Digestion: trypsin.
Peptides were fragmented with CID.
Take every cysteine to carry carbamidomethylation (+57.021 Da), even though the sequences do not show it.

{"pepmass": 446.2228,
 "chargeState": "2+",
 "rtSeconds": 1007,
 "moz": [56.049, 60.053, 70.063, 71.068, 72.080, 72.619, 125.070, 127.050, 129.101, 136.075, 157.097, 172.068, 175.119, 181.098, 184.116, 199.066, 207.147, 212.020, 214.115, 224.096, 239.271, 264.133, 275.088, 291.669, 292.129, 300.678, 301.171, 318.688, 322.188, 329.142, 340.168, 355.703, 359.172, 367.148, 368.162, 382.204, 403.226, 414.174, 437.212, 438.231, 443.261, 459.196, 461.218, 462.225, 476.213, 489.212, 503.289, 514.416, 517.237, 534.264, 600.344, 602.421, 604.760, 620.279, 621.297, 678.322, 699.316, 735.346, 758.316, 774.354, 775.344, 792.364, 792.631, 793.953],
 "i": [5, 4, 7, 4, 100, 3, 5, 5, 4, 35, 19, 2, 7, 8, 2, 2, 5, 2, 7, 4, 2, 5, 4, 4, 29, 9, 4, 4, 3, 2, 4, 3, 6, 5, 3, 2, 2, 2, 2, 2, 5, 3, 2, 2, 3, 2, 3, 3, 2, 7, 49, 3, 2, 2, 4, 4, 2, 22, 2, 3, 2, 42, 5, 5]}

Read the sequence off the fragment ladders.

The precursor ion (m/z 446.2228, charge 2+) has a neutral mass of 890.431 Da.

y series, C-terminal residue first, counted from water plus a proton (19.018):
y1 175.119: +156.101 = R
y3 403.226: +228.107 = a mass that would fit D + L/I, or E + V, or M + P
y4 534.264: +131.038 = M
y5 621.297: +87.033 = S
y6 678.322: +57.025 = G
y7 735.346: +57.024 = G
y8 792.364: +57.018 = G
What is left from the last y ion to MH+: 99.07 = V

b ions: N-terminus first, starting mass one proton (1.007):
b ion 157.097: +156.090 = a mass that would fit R, or G + V
b ion 214.115: +57.018 = G
b ion 489.212: +275.097 = a mass that would fit M(+15.99) + Q
From the final b ion to the whole peptide (MH+ minus water): 384.22 = a gap of unknown composition

Result: VGGGSM[228.107 Da]R, incomplete where a mass is shown.

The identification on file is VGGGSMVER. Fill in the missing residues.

VE accounts for the 228.107 gap (calc. 228.111).
The whole peptide comes to 890.428 Da, against 890.431 measured.

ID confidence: near certain, 99%
Peak identities: y1+ (175.119); y3+ (403.226); y4+ (534.264); y5+ (621.297); y6+ (678.322); y7+ (735.346); y8+ (792.364); b2+ (157.097); b3+ (214.115); b6+ (489.212); y4-NH3+ (517.237); y7-H2O++ (359.172); y8-H2O+ (774.354); y8-NH3+ (775.344); b5-H2O+ (340.168); b8-H2O+ (699.316); a2+ (129.101); a6+ (461.218); p-H2O++ (437.212); immonium V (72.080)